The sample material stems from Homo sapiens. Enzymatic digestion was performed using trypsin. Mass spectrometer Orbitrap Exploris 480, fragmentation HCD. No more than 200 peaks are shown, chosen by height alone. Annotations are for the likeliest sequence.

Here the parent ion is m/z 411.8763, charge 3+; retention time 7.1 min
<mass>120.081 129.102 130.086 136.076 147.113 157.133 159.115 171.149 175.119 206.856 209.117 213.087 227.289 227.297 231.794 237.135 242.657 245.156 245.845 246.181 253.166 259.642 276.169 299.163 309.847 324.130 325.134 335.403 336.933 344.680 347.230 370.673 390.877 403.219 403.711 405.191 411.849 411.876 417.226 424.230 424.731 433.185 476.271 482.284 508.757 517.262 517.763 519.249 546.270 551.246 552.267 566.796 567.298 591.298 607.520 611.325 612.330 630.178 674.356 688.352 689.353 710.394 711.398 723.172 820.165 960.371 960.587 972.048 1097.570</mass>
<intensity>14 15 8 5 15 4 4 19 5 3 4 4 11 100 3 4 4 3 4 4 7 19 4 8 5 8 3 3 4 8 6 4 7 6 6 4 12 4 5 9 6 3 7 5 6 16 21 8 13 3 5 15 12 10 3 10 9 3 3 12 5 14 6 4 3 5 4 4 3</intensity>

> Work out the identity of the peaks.
147.113 → y1
246.181 → y2
347.230 → y3
476.271 → y4
591.298 → y5
688.352 → y6
344.680 → y6++
417.226 → b3
209.117 → b3++
546.270 → b4
129.102 → y1-H2O
130.086 → y1-NH3
253.166 → b2-NH3
370.673 → b6-H2O++
411.876 → p+++
689.353 → y6 M+1

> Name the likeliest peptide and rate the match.
IRM(ox)EPDETVK - high

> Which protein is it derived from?
UV excision repair protein RAD23 homolog A (RAD23A, P54725), residues 17 to 26.